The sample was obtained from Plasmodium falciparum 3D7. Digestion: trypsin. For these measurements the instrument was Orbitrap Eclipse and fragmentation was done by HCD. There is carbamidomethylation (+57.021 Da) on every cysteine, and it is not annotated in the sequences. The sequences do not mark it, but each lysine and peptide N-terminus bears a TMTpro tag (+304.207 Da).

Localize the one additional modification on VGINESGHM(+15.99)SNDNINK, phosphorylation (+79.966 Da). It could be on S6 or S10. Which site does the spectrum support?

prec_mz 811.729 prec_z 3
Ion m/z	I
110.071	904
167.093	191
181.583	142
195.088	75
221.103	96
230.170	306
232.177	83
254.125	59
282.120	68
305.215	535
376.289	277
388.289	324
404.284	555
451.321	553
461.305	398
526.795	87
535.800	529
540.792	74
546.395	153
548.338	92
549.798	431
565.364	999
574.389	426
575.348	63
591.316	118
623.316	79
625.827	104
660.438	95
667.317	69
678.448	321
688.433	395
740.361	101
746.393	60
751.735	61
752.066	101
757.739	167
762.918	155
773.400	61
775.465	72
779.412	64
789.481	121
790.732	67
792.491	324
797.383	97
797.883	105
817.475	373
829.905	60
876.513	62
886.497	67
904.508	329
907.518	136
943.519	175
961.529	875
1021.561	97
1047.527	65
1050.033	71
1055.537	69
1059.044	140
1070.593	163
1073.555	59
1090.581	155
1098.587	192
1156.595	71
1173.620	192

The position is S10, as in VGINESGHM(+15.99)S(+79.97)NDNINK. ion(s): b8++ at 549.798, b6+ at 904.508 and b7+ at 961.529 | fits: S10 | does not fit: S6.

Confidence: confident, 99%
Peak annotations: y1+ = 451.321, y2+ = 565.364, y3+ = 678.448, y4+ = 792.491, y5+ = 907.518, y6+ = 1021.561, b1+ = 404.284, b2+ = 461.305, b3+ = 574.389, b4+ = 688.433, b5+ = 817.475, b6+ = 904.508, b7+ = 961.529, b8+ = 1098.587, b8++ = 549.798, b9++ = 623.316, y2-NH3+ = 548.338, y3-H2O+ = 660.438, y4-NH3+ = 775.465, y7-H3PO4+ = 1090.581, b6-H2O+ = 886.497, b7-H2O+ = 943.519, b8-H2O++ = 540.792, a1+ = 376.289, a3+ = 546.395, a5+ = 789.481, a6+ = 876.513, a8+ = 1070.593, int(GH-CO) = 167.093, int(GH) = 195.088, int(SGH) = 282.120, imm. H = 110.071, cleaved tag = 305.215